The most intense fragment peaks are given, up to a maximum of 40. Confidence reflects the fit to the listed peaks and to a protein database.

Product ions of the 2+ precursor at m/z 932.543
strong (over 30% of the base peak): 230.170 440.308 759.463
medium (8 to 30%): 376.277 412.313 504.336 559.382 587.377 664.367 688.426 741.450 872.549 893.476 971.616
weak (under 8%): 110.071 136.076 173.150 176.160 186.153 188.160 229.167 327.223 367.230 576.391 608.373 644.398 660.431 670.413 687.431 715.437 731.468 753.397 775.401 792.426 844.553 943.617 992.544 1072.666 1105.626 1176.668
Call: [TMT6plex]-PLFTALVTQC[Carbamidomethyl]QK[TMT6plex] (0.99)
Modifications: a TMT 6/10/11-plex tag on the N-terminus, carbamidomethylation on C10 and a TMT 6/10/11-plex tag on K12; Formula: C79[13C]8H144N18[15N]2O22S; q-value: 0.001; Precursor neutral mass: 1863.071 Da
Interpreted peaks:
376.277,y_1
504.336,y_2
664.367,y_3
792.426,y_4
893.476,y_5
992.544,y_6
1105.626,y_7
1176.668,y_8
327.223,b_1
440.308,b_2
587.377,b_3
688.426,b_4
759.463,b_5
872.549,b_6
971.616,b_7
1072.666,b_8
775.401,y_4-NH3
670.413,b_4-H2O
741.450,b_5-H2O
412.313,a_2
559.382,a_3
660.431,a_4
731.468,a_5
844.553,a_6
943.617,a_7
230.170,tag ion

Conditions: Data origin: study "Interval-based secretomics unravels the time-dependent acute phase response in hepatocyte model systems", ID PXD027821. The biological material was derived from Homo sapiens. Recorded for this sample: material: secretome (cell culture supernatant). Protease: trypsin. Instrument used: Q Exactive.